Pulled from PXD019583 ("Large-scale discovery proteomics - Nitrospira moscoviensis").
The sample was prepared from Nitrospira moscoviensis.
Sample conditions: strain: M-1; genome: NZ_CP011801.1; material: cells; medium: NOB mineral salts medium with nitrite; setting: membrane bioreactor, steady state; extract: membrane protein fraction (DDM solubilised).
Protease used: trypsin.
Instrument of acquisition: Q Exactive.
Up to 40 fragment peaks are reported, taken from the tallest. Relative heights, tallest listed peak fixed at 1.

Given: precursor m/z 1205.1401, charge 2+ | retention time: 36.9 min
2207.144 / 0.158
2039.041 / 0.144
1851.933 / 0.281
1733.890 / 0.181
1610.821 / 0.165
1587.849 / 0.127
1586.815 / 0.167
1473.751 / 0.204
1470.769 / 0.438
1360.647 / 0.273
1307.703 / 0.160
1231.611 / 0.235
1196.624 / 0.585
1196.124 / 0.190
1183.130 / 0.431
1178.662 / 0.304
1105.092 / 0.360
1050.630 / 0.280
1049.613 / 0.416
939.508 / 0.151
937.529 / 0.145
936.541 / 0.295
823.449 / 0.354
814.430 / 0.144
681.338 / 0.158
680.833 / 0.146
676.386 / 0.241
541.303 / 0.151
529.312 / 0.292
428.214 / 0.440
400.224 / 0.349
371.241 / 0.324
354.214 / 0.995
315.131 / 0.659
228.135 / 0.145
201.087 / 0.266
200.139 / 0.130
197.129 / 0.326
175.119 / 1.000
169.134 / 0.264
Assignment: AENLLNQRYEEILFFGTPVR
Confidence: very high
Other possibilities: nothing close
Calculated monoisotopic mass: 2408.2488 Da
Precursor error: +7.0 ppm
Matched intensity: 85%
Cleavages seen: 14 of 19
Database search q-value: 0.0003
Residues whose order the peaks leave open: A1-E2, N6-R8, G16-T17, P18-V19
Marked peaks: 169.134 is PV-CO internal, 175.119 is y1, 197.129 is PV internal, 200.139 is NL-CO internal, 201.087 is b2, 228.135 is NL internal, 315.131 is b3, 354.214 is y3-NH3, 371.241 is y3, 428.214 is b4, 529.312 is y5, 541.303 is b5, 676.386 is y6, 680.833 is b11(2+), 681.338 is b11(2+) M+1, 823.449 is y7, 936.541 is y8, 939.508 is b8, 1049.613 is y9, 1105.092 is y18(2+), 1178.662 is y10, 1196.124 is parent-H2O(2+), 1196.624 is parent-NH3(2+), 1231.611 is b10, 1307.703 is y11, 1360.647 is b11, 1470.769 is y12, 1473.751 is b12, 1586.815 is b13, 1733.890 is b14, 1851.933 is y15-NH3, 2039.041 is b17